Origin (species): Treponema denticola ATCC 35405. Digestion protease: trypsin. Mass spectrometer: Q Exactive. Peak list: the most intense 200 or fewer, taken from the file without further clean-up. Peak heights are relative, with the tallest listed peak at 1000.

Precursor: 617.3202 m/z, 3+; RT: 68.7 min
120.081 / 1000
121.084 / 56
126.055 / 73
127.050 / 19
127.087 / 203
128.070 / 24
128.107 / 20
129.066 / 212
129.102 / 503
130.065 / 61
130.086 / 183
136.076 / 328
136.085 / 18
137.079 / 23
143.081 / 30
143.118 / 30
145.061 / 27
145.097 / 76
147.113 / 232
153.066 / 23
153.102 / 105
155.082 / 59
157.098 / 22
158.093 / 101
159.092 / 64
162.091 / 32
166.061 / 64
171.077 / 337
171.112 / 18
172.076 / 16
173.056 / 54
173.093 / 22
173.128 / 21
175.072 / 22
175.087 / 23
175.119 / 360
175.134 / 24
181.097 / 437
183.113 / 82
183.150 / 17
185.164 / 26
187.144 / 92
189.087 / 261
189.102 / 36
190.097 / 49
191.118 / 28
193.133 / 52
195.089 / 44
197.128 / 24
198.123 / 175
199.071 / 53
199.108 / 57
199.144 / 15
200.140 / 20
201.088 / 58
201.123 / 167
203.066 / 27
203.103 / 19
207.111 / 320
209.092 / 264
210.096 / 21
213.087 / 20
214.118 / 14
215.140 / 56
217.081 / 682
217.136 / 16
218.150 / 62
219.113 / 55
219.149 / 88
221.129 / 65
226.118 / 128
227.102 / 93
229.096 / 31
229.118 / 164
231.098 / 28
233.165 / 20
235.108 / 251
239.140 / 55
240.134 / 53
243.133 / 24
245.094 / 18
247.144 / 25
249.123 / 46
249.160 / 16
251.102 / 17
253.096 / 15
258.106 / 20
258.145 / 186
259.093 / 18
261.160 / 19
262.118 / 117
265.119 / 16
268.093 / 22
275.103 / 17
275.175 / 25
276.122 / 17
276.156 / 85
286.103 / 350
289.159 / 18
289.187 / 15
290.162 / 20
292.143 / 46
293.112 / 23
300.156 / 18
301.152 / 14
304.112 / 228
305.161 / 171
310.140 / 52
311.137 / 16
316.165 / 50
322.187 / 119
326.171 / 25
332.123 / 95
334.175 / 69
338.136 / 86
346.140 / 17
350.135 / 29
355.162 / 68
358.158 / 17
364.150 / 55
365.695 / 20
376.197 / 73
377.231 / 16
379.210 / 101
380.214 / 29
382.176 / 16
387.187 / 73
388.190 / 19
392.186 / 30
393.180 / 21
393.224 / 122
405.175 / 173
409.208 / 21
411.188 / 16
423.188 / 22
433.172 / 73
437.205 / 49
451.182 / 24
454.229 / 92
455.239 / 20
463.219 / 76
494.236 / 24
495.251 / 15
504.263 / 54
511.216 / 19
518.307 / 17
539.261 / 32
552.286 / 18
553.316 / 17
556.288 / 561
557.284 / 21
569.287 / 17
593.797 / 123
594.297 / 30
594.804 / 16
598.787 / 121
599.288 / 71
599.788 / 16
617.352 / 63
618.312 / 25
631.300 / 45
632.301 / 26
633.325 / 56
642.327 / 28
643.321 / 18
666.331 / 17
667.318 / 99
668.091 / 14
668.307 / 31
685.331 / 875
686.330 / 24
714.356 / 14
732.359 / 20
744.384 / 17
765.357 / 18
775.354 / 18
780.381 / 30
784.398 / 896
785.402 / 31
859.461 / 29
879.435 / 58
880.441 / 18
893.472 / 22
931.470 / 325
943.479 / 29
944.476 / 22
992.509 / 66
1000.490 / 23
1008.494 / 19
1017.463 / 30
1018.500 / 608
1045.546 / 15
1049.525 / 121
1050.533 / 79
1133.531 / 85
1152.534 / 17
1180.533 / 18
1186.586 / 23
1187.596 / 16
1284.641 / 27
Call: (+26)-QAEVLPHGLFNNVEEK (fairly high)
Modifications: an acetaldehyde adduct on the N-terminus | Calculated monoisotopic mass: 1848.9370 Da | Explained intensity: 29% | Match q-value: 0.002 | Species: Treponema denticola | Order not fixed by the main ion series: L9-F10
Peak identities:
immonium F: 120.081
immonium F isotope: 121.084
a1: 127.087
y1-H2O: 129.102
y1-NH3: 130.086
y1: 147.113
b1: 155.082
a2: 198.123
y3(2+): 203.103
b2-NH3: 209.092
b2-NH3 isotope: 210.096
b2: 226.118
y2-H2O: 258.145
y2: 276.156
internal-PHG: 292.143
internal-AEV: 300.156
b3-NH3: 338.136
b3: 355.162
y3-H2O: 387.187
y3-H2O isotope: 388.190
b4-NH3: 437.205
b4: 454.229
internal-HGLF: 455.239
y4: 504.263
y10(2+): 593.797
y10(2+) isotope: 594.297
y10(2+) 2nd isotope: 594.804
y11(2+): 642.327
y6: 732.359
b7-NH3: 784.398
b7-NH3 isotope: 785.402
y8: 992.509
y9: 1049.525
y9 isotope: 1050.533
y10: 1186.586
y10 isotope: 1187.596